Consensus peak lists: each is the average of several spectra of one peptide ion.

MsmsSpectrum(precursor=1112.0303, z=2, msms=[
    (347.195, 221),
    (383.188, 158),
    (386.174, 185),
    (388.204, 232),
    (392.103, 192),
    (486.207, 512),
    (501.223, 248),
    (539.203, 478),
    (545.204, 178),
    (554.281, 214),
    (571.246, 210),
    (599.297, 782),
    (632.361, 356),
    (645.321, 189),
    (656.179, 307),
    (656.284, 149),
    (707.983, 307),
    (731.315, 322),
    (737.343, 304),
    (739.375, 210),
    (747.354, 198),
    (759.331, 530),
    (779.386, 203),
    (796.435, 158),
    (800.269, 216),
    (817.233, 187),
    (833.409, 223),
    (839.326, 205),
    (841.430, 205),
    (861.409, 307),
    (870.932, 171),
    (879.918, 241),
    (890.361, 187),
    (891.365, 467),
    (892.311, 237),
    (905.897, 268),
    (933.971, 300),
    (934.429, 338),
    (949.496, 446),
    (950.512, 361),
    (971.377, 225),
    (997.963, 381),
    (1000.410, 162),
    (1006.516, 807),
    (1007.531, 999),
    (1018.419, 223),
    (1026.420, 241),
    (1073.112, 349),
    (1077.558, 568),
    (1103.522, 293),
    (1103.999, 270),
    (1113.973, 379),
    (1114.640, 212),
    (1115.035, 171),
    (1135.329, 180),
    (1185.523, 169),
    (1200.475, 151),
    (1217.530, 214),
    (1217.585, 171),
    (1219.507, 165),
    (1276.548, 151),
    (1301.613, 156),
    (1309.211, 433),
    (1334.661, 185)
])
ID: DIEQLC[+57.0215]MQQAGPGYVSVATR [secure, 99%]
Molecular formula: C93H151N27O32S2 | Monoisotopic mass: 2222.0460 Da | Bond coverage: 11 of 19 | Stretches of unproven order: D1-I2, E3-Q4, P12-Y14, V15-V17, A18-R20
Assigned peaks:
347.195 y3
486.207 b4
599.297 b5
632.361 y6
759.331 b6
890.361 b7
949.496 y9
950.512 y9 isotope
997.963 y18²⁺
1000.410 b8-H2O
1006.516 y10
1007.531 y10 isotope
1018.419 b8
1077.558 y11
1103.522 parent-NH3²⁺
1200.475 b10-NH3
1217.530 b10

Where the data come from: The sample derives from Zea mays. Ion dissociation was performed by CID.